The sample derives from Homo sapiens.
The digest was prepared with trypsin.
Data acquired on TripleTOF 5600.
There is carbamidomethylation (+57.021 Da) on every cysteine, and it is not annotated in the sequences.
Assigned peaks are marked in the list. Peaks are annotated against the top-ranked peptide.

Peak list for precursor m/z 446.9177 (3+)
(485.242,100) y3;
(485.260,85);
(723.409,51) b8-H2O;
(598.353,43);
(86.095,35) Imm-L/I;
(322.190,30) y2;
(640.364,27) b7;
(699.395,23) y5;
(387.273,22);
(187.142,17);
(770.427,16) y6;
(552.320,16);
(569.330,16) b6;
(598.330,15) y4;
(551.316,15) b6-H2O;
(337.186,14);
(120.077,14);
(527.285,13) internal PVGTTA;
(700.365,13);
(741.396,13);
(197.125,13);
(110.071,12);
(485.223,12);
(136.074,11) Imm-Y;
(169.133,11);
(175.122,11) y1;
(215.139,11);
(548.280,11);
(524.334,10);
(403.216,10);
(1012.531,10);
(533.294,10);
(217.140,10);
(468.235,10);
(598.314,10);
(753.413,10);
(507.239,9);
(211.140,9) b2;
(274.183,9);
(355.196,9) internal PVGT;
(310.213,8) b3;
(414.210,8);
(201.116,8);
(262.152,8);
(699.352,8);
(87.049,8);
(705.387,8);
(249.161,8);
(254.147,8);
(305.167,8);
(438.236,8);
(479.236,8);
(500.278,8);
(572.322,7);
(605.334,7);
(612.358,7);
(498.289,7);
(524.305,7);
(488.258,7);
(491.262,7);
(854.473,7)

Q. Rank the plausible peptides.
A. LPVGTTATLYFR
Match confidence: 99%

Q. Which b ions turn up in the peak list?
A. b2, b3, b6 and b7.

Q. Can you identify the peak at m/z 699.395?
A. It is y5 at m/z 699.395: the last 5 residues (TLYFR), charge 1+.

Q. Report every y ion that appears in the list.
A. y1, y2, y3, y4, y5 and y6.